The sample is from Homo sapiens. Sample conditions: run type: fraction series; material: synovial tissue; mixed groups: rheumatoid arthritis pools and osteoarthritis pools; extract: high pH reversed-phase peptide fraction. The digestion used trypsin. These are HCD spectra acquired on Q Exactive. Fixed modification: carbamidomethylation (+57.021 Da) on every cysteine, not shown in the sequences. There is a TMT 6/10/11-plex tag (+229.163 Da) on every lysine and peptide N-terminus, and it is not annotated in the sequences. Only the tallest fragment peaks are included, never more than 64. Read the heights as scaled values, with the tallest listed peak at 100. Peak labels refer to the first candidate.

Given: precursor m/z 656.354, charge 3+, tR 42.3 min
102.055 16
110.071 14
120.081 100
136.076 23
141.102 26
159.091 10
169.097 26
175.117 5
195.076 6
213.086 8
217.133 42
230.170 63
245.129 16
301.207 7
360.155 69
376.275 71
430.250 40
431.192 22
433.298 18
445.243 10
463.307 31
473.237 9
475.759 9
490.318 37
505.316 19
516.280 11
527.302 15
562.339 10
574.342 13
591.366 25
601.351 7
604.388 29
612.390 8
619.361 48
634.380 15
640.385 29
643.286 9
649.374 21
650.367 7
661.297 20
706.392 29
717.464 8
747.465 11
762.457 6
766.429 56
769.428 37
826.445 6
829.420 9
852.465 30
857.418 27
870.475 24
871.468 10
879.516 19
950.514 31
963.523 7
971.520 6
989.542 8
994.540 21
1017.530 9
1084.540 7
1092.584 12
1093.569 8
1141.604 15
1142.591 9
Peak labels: 376.275: y1 +K; 463.307: y2 +S; 591.366: y3 +Q; 706.392: y4 +D; 950.514: y6 +PF; 475.759: y6++; 301.207: b1 +A; 430.250: b2 +E; 527.302: b3 +P; 640.385: b4 +L; 769.428: b5 +E; 870.475: b6 +T; 574.342: y3-NH3; 852.465: b6-H2O; 612.390: a4; 360.155: int(PFD); 102.055: imm E; 120.081: imm F; 230.170: cleaved tag
Putative peptide: AEPLETFPFDQSK
Probability: 99%
Theoretical neutral mass: 1966.0453 Da
Bond coverage: 11 of 12
Protein match: Sulfide:quinone oxidoreductase, mitochondrial (SQOR, Q9Y6N5)
Protein positions: 397-409
Measured neutral mass: 1966.040 Da
Probable second peptide in the scan: QYIISEELISEGK (3+, m/z 656.38): 433.298: y2; 562.339: y3; 634.380: b3; 649.374: y4; 762.457: y5